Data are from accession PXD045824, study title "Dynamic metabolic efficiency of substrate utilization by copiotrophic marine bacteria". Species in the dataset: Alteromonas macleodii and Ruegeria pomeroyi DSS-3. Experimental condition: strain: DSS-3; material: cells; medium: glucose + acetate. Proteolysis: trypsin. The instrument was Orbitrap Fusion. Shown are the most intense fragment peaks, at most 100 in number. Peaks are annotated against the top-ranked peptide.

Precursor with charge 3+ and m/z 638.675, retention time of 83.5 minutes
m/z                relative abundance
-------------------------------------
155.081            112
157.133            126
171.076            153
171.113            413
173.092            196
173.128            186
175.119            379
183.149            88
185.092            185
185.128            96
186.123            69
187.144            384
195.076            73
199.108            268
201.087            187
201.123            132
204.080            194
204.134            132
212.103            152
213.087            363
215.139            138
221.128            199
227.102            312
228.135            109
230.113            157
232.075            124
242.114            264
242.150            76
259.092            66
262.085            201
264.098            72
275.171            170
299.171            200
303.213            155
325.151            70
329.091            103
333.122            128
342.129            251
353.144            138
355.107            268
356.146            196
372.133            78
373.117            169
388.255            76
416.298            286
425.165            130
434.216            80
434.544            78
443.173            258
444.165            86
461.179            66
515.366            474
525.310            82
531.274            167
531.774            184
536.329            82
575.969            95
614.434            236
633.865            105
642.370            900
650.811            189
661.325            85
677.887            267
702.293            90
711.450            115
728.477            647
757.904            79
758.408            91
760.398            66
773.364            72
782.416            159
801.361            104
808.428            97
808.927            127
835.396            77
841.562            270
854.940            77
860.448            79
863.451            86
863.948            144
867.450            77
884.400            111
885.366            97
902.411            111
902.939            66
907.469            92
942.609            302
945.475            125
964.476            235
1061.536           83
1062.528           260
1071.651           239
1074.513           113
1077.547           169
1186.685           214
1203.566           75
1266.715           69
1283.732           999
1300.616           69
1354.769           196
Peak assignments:
* 175.12 = y1 +R
* 303.21 = y2 +K
* 416.30 = y3 +L
* 515.37 = y4 +V
* 614.43 = y5 +V
* 728.48 = y6 +N
* 841.56 = y7 +L
* 942.61 = y8 +T
* 1071.65 = y9 +E
* 536.33 = y9 2+
* 1186.69 = y10 +D
* 1283.73 = y11 +P
* 642.37 = y11 2+
* 1354.77 = y12 +A
* 677.89 = y12 2+
* 757.90 = y13 2+ +C[Carbamidomethyl]
* 808.43 = y14 2+ +T
* 171.11 = b2 +AV
* 299.17 = b3 +Q
* 711.45 = y6-NH3
* 1266.72 = y11-NH3
* 863.45 = y15-H2O 2+
* 863.95 = y15-NH3 2+
* 333.12 = internal TC[Carbamidomethyl]A
* 342.13 = internal PDE
* 461.18 = internal QTC[Carbamidomethyl]A
* 758.41 = y13 2+ 13C
* 808.93 = y14 2+ 13C
Shortlist:
#1 AVQTC[Carbamidomethyl]APDETLNVVLKR - 0.99
Chemical formula: C81H140N24O27S
Monoisotopic mass: 1913.0040 Da
Intensity explained: 43%
Bonds covered: 15 of 16
Source protein: CBS domain protein (SPOA0034, Q5LLL6)
Protein positions: 111-127
Taxon: Ruegeria pomeroyi
Measured neutral mass: 1913.003 Da
Residues whose order the peaks leave open: A1-V2
Looks chimeric with: AEEEKDVTVTFPEEYGAEHLAGK, 4+, precursor 638.06. Ions: b2 201.09, y2 204.13, y3 275.17, y4 388.26, b6 702.29, y8 782.42, b7 801.36, b8 902.41, y9 945.48, y11 1203.57, y12 1300.62